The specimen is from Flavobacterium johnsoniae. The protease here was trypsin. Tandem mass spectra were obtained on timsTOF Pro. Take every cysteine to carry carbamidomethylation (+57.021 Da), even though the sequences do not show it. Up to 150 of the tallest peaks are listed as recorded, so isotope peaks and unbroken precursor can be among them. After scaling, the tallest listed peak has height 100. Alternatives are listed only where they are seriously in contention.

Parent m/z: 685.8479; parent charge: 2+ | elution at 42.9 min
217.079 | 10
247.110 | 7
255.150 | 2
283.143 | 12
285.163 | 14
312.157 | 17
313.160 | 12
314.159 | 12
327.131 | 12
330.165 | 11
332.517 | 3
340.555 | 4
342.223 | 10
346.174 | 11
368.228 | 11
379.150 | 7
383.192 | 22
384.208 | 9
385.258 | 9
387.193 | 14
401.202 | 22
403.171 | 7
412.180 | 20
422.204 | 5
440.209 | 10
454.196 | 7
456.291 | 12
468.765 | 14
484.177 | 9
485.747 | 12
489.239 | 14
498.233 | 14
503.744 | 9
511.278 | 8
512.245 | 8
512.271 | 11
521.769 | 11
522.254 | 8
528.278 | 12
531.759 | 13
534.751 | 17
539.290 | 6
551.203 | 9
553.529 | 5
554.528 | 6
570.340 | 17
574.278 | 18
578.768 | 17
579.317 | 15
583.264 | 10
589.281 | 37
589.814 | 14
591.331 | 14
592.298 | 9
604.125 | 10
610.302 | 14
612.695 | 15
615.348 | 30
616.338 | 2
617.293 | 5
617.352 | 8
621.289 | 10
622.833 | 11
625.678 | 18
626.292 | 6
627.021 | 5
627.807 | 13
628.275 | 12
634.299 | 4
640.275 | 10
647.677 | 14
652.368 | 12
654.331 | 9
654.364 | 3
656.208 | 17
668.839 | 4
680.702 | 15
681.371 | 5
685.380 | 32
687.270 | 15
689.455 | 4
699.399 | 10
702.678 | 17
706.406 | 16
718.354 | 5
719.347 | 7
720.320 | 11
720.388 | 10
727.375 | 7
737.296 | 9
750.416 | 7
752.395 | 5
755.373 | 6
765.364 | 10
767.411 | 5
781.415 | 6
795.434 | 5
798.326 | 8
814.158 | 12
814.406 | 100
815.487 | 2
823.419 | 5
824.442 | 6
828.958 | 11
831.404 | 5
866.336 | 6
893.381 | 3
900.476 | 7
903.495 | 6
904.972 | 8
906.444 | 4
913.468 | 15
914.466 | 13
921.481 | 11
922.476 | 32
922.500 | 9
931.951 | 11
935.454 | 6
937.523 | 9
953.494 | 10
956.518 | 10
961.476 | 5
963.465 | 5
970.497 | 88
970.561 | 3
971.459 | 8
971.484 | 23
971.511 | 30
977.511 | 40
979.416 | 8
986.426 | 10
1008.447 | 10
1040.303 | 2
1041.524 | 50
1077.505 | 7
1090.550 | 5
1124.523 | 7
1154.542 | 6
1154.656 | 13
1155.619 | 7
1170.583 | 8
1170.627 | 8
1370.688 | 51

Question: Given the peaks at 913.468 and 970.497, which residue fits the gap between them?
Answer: For a gap of 57.029, the match is glycine (G), with residue mass 57.021.

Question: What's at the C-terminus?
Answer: Arginine, i.e. R.

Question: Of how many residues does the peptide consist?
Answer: 13 residues long.

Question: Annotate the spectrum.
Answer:
y3	385.258
y4	456.291
y5	570.340
y7	814.406
y8	913.468
y9	970.497
y9^2	485.747
y10	1041.524
b2	217.079
b3	330.165
b4	401.202
b10	986.426
y3-NH3	368.228
y6-H2O	681.371
y10-H2O^2	512.271
b3-H2O	312.157
b4-H2O	383.192
b5-H2O	440.209
b6-H2O	539.290
p	1370.688
internal ENAP	412.180
y8 13C	914.466

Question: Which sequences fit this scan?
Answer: ESIAGVDENAPIR
Match probability: 99%
Alternative assignments: none